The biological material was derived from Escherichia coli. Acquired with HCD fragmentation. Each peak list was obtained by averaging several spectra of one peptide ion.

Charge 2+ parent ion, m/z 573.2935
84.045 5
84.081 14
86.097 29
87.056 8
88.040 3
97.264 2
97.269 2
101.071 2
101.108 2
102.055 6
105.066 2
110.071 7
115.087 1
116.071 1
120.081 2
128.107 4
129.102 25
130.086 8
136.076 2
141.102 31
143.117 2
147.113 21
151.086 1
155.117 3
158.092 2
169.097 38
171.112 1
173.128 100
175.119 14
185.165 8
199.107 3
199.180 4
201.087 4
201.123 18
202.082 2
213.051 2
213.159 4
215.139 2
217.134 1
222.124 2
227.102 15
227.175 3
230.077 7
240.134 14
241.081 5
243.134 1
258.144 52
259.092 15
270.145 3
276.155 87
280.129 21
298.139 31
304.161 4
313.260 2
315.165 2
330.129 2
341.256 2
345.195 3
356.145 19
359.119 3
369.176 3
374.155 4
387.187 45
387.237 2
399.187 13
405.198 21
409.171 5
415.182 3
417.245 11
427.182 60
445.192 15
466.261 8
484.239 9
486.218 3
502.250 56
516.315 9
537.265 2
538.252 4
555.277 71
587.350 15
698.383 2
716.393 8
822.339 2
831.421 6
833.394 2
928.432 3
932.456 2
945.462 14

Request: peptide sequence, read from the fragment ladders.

Precursor neutral mass is 1144.572 Da (m/z 573.2935, charge state 2+).

y fragments, read from the C-terminus, starting with one water and one proton (19.018):
y1 175.119: +156.101 = R
y2 304.161: +129.042 = E
y3 417.245: +113.084 = L/I
y4 516.315: +99.070 = V
y5 587.350: +71.035 = A
y6 716.393: +129.043 = E
y7 831.421: +115.028 = D
y8 945.462: +114.041 = N
What remains between the final y ion and the whole peptide (MH+)? 200.12 = a gap consistent with L/I + S, or T + V

From a start of one proton (1.007), the b ions read from the N-terminal end:
b2 201.123: +200.116 = a gap consistent with L/I + S, or T + V
b3 315.165: +114.042 = N

From these steps alone: <200.116>NDEAVLER. L is written for L/I.

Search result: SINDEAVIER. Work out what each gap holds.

The gap of 200.116 is SI, calculated 200.116.
The peptide's calculated mass is 1144.572 Da.

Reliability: 99%
Peak identities:
84.045 imm E-H2O
86.097 imm L/I
87.056 imm N
88.040 imm D
102.055 imm E
158.092 y1-NH3
173.128 a2
175.119 y1
201.123 b2
298.139 b3-NH3
304.161 y2
315.165 b3
359.119 NDE internal
415.182 DEAV internal
417.245 y3
516.315 y4
587.350 y5
698.383 y6-H2O
716.393 y6
831.421 y7
928.432 y8-NH3
945.462 y8